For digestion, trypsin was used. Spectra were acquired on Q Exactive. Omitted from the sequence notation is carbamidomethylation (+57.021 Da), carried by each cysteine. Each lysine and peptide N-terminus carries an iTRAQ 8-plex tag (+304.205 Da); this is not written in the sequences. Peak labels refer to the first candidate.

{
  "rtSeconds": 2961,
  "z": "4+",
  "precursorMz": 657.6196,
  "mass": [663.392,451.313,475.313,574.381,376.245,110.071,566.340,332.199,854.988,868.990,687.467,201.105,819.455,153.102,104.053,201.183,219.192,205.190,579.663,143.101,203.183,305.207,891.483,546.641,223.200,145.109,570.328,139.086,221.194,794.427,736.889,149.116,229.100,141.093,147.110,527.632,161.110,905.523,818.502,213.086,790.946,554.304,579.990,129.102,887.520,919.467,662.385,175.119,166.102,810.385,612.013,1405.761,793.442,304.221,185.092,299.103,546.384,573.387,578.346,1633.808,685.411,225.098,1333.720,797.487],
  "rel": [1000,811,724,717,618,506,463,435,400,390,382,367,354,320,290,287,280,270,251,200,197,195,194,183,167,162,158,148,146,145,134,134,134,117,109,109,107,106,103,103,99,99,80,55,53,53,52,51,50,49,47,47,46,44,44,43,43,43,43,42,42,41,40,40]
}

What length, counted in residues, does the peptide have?
It contains 19 residues.

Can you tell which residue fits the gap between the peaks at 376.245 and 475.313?
The two peaks differ by 99.068; this matches valine (V), residue mass 99.068.

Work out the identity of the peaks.
451.313 is y1 +K, 566.340 is y2 +D, 663.392 is y3 +P, 332.199 is y3²⁺, 794.427 is y4 +M, 891.483 is y5 +P, 736.889 is y11²⁺, 793.442 is y12²⁺ +L, 376.245 is b1 +A, 475.313 is b2 +V, 574.381 is b3 +V, 687.467 is b4 +L, 818.502 is b5 +M, 905.523 is b6 +S, 578.346 is b8²⁺ +HL, 790.946 is b12²⁺, 527.632 is b12³⁺, 819.455 is b13²⁺ +G, 546.641 is b13³⁺, 868.990 is b14²⁺ +V, 579.663 is b14³⁺, 612.013 is b15³⁺ +P, 887.520 is b6-H2O, 546.384 is a3, 185.092 is int. PD-CO, 201.105 is int. PM-CO, 213.086 is int. PD, 225.098 is int. SH, 229.100 is int. PM, 104.053 is imm. M, 110.071 is imm. H, 305.207 is cleaved tag

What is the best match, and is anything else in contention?
AVVLMSHLGRPDGVPMPDK
Est. probability: 0.99
Alternative assignments: none

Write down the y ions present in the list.
y1, y2, y3, y4, y5, y11 and y12.

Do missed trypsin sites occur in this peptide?
Missed cleavages: none.

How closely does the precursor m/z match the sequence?
The expected m/z is 657.6210, making the error -2.1 ppm.